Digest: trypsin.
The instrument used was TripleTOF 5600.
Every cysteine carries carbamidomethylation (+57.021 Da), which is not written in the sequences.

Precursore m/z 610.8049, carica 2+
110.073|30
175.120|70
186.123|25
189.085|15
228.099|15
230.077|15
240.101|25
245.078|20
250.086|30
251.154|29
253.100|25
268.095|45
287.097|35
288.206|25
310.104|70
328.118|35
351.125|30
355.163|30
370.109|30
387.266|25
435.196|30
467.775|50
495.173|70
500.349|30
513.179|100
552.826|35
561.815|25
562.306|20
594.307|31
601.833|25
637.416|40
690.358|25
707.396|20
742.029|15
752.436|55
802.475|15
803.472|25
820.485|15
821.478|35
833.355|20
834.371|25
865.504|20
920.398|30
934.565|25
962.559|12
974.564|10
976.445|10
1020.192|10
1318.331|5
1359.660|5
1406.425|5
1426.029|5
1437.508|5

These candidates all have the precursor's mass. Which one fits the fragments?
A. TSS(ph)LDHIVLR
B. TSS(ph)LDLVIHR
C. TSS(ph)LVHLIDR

TSS(ph)LDHIVLR (A). b and y ion matches: 7 for A, 4 for B and 3 for C.

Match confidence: 95%
Fragment matches: y1 at 175.12 | y2 at 288.21 | y3 at 387.27 | y4 at 500.35 | y5 at 637.42 | y6 at 752.44 | y7 at 865.50 | b2 at 189.09 | y8-98 at 934.57 | y8-98^2 at 467.78 | precursor-98^2 at 561.82 | immonium H at 110.07